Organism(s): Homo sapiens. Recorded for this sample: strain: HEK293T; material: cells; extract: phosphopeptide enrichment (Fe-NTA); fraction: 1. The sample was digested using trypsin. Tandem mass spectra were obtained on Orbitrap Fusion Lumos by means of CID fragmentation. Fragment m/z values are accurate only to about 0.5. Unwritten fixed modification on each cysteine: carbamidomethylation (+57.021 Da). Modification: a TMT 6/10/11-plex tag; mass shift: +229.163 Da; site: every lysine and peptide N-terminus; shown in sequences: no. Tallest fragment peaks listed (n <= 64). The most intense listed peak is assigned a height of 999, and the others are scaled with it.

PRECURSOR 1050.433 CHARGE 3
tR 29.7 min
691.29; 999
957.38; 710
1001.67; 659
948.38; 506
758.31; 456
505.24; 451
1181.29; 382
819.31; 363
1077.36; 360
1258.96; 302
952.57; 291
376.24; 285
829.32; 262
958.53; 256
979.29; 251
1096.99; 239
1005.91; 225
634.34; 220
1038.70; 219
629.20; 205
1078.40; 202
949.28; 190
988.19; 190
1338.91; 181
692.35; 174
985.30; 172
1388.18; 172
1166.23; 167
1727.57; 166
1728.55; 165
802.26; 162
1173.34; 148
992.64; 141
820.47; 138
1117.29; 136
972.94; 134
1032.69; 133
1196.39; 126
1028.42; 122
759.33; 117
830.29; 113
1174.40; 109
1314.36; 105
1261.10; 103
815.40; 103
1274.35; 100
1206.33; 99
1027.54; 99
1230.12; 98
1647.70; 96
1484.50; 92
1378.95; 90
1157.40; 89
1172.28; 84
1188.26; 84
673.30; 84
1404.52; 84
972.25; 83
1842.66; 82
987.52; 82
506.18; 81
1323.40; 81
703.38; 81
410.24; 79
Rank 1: AQEAEAQS(+79.97)EDDDEDTEEEQGEEK, probability 50%; else AQEAEAQSEDDDEDT(+79.97)EEEQGEEK, probability 50%
Same sequence; the site is what is uncertain.
Protein: Nucleolar MIF4G domain-containing protein 1 (NOM1, Q5C9Z4) | Residues: 273-295 | Protein's organism: Homo sapiens | Measured neutral mass: 3148.277 Da
Peak identities, taking the likeliest candidate:
y(1): 376.24
y(2): 505.24
y(3): 634.34
y(4): 691.29
y(5): 819.31
y(5)++: 410.24
y(6): 948.38
y(7): 1077.36
y(8): 1206.33
y(16)++: 1096.99
y(18)++: 1196.39
y(19)++: 1261.10
b(4): 629.20
b(5): 758.31
b(6): 829.32
b(7): 957.38
b(13): 1727.57
b(14): 1842.66
b(15)++: 972.25
b(18)++: 1166.23
b(19)++: 1230.12
b(20)++: 1258.96
b(21)++: 1323.40
y(4)-H2O: 673.30
y(5)-NH3: 802.26
y(10)-H2O: 1404.52
b(13)-H3PO4++: 815.40
b(19)-H3PO4++: 1181.29
b(22)-H3PO4++: 1338.91
y(2) 13C: 506.18
y(4) 13C: 692.35
b(5) 13C: 759.33
y(5) 13C: 820.47
b(6) 13C: 830.29
y(6) 13C: 949.28
b(7) 13C: 958.53
y(7) 13C: 1078.40
b(13) 13C: 1728.55